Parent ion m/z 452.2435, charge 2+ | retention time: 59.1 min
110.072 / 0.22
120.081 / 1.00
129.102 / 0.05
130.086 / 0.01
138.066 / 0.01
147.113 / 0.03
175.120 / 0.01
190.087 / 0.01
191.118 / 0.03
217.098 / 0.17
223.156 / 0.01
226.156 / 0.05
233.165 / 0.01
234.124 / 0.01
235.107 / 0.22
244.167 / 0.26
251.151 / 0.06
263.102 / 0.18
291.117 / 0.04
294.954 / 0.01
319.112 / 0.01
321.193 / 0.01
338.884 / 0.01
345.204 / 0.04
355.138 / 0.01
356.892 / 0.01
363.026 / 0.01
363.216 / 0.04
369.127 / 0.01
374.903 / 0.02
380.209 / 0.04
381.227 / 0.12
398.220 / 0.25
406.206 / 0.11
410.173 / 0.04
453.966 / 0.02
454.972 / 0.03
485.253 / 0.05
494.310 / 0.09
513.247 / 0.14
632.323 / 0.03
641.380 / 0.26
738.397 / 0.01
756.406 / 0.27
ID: FDFLHPK
ID confidence: almost certain
Chemical formula: C45H62N10O10
Calculated monoisotopic mass: 902.4650 Da
Precursor mass error: +8.2 ppm
Matched intensity: 82%
Protein match: Basic helix-loop-helix ARNT-like protein 2 (BMAL2, Q8WYA1)
Protein positions: 228-234
Species: Homo sapiens
Measured neutral mass: 902.472 Da
Matched peaks: {"y1": 147.113, "y2": 244.167, "y3": 381.227, "y4": 494.310, "y5": 641.380, "y5++": 321.193, "y6": 756.406, "b2": 263.102, "b3": 410.173, "y1-H2O": 129.102, "y1-NH3": 130.086, "y2-H2O": 226.156, "y3-H2O": 363.216, "y6-H2O": 738.397, "a2": 235.107, "int(LH-CO)": 223.156, "int(LH)": 251.151, "int(FLH)": 398.220, "int(DFLH)": 513.247, "H immonium": 110.072, "F immonium": 120.081}

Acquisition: The sample under study is from Homo sapiens. Precursors were fragmented using HCD.